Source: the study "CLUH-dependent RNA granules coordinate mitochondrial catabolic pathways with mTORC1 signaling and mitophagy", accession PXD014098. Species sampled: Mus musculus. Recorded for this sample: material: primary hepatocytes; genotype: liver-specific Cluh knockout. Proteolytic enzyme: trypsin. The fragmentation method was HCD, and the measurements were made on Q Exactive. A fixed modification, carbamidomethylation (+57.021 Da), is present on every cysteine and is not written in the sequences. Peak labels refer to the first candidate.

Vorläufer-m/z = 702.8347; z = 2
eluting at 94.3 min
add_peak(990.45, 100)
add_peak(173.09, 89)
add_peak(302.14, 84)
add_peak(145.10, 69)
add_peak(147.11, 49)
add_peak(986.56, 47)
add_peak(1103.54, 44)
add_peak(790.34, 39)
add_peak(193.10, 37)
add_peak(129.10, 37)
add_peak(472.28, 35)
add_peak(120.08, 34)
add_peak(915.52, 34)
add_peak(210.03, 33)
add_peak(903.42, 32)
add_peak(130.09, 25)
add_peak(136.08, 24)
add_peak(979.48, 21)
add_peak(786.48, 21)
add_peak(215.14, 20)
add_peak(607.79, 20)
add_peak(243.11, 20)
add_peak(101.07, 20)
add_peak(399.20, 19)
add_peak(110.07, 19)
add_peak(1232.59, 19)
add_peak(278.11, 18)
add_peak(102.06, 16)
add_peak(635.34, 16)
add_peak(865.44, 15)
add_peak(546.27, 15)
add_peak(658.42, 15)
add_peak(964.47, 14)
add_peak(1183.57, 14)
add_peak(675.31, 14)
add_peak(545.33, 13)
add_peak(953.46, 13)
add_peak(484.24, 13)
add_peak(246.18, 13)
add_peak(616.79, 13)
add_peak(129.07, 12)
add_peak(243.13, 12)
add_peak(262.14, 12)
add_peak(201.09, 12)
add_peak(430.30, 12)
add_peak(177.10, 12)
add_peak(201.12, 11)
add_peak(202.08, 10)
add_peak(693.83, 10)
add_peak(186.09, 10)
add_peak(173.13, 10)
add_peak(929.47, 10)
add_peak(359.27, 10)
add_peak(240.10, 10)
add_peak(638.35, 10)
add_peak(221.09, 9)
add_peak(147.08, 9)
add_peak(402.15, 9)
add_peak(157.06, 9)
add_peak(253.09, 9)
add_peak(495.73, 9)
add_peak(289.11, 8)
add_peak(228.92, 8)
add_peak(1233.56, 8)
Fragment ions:
ion	m/z
imm(E)	102.06
imm(H)	110.07
imm(F)	120.08
y1-18	129.10
y1-17	130.09
a2	145.10
y1	147.11
b2	173.09
internal-LS-28	173.13
internal-AE	201.09
internal-LS	201.12
internal-EL-28	215.14
internal-EL	243.13
internal-HD	253.09
y2	262.14
b3	302.14
y3	399.20
b5-18	484.24
y8^2	495.73
y4	546.27
y10-18^2	607.79
y10^2	616.79
y5	675.31
prec-18^2	693.83
y6	790.34
y7	903.42
y8	990.45
y9	1103.54
y10	1232.59
Potential peptides:
  TAELSLDQ(deam)FHDK (confidence 99%)
Modifications: deamidation on Q8
Chemical formula: C61H93N15O23
Calculated monoisotopic mass: 1403.6569 Da
Mass error: -1.4 ppm
Bonds covered: 10 of 11
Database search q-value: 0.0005
Source protein: Calnexin (Canx, P35564)
Protein positions: 172-183
Species: Mus musculus
Stretches of unproven order: T1-A2